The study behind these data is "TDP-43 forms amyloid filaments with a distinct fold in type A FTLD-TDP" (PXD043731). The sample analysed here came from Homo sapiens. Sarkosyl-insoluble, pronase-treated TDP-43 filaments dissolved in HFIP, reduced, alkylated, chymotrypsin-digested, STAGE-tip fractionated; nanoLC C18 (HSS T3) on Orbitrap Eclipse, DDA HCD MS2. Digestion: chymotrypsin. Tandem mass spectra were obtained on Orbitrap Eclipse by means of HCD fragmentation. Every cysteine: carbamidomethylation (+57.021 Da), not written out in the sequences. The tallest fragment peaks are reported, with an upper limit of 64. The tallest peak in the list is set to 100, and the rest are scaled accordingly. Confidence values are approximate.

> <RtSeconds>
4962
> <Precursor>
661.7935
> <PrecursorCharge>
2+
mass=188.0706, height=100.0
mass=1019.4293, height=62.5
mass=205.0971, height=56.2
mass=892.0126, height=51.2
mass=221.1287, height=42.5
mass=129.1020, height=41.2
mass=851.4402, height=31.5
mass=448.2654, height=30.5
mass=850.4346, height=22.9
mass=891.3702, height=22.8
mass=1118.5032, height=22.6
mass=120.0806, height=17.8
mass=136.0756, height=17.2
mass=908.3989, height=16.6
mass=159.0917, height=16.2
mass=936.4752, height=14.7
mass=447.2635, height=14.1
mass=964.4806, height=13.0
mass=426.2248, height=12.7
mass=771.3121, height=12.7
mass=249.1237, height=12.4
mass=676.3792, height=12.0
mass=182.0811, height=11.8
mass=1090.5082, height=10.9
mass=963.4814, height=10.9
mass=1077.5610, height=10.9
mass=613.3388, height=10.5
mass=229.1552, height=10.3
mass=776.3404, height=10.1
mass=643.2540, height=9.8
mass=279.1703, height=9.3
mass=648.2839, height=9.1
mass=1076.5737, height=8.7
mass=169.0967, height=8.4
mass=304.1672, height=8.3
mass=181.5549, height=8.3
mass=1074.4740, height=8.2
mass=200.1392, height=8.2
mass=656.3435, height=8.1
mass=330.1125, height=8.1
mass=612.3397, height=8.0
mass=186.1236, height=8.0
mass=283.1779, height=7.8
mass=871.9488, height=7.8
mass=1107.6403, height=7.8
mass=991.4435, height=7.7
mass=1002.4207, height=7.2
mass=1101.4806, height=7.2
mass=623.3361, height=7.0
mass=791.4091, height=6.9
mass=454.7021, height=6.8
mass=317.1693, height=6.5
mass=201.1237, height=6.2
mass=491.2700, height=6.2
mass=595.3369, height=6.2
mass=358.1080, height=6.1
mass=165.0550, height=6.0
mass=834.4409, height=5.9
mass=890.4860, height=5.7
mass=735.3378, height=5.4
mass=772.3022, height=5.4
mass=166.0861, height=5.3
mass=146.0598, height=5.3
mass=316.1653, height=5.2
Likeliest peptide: TFFDHQDQVW (prob. 0.99)
Mods: none | Calculated mass: 1321.5728 Da | Share of listed intensity explained: 32% | Cleavages seen: 6 of 9 | Protein match: Superkiller complex protein 8 (SKIC8, Q9GZS3) | Taxon: Homo sapiens | Neutral mass: 1321.572 Da | Termini: one end was not made by the enzyme | Order not fixed by the main ion series: T1-F2, F3-H5
Assigned peaks: 120.0806 [imm(F)], 159.0917 [imm(W)], 205.0971 [y1], 221.1287 [a2], 249.1237 [b2], 304.1672 [y2], 648.2839 [b5], 776.3404 [b6], 891.3702 [b7], 1019.4293 [b8], 1074.4740 [y8], 1090.5082 [a9], 1101.4806 [b9-NH3], 1118.5032 [b9]